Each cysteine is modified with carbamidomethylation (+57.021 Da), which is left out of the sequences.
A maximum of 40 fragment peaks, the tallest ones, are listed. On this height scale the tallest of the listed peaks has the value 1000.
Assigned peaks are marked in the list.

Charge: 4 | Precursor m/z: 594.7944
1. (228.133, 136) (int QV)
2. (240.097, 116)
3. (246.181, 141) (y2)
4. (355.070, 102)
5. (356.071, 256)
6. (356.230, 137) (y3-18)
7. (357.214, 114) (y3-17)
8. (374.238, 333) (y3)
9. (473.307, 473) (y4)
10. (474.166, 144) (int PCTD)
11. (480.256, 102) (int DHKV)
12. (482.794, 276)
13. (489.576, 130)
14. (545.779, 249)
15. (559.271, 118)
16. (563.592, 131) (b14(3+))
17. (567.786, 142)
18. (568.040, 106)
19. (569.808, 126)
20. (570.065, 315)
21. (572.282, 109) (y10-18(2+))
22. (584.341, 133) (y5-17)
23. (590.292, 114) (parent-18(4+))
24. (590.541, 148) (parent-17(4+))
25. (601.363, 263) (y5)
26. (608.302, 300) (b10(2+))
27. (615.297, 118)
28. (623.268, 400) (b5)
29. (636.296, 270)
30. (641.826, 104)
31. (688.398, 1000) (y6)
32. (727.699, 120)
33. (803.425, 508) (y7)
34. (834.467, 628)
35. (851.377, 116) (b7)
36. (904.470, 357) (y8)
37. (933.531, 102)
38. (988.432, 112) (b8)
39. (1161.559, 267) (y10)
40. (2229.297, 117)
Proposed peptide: KEDSYIDHKVPCTDSQVQVK
Match confidence: 99%
Chemical formula: C101H162N28O36S
Error: +2.4 ppm
Explained intensity: 62%
Cleavages seen: 11 of 19
Neutral mass: 2375.148 Da

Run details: Sample from Homo sapiens. The sample: strain: U2OS; treatment: untreated; time: 0 h; extract: His10-SUMO-2 conjugate purification (denaturing). The sample was digested using trypsin. Fragmented using HCD.